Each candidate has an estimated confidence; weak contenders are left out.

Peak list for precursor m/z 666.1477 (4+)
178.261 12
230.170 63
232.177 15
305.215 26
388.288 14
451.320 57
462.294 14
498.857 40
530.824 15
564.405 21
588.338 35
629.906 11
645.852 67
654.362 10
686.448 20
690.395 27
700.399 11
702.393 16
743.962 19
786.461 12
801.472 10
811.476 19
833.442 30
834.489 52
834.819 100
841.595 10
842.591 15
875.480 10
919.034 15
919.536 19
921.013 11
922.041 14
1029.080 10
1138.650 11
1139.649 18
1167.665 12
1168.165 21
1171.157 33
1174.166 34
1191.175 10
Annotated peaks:
mz,ion
451.320,y1
564.405,y2
498.857,y3 2+
629.906,y5 2+
686.448,y6 2+
743.962,y7 2+
801.472,y8 2+
462.294,b3 2+
530.824,b4 2+
588.338,b5 2+
645.852,b6 2+
702.393,b7 2+
833.442,b9 2+
305.215,whole tag
Candidate: [TMTpro]-GK[TMTpro]EHDDIFDK[TMTpro]LK[TMTpro], 0.99
Molecular formula: C96[13C]28H201N21[15N]8O33; Monoisotopic mass: 2660.5644 Da; Share of listed intensity explained: 40%; Backbone bonds with an ion: 8 of 11; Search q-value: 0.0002; Residues whose order the peaks leave open: G1-E3, F8-D9

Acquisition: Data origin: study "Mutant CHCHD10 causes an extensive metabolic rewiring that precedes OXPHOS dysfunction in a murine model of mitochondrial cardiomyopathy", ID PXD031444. Origin (species): Mus musculus. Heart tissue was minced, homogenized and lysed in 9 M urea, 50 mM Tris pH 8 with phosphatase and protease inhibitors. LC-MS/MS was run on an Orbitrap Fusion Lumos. Sample details: material: heart. Proteolysis was carried out with trypsin. Mass spectrometer Orbitrap Fusion Lumos, fragmentation HCD.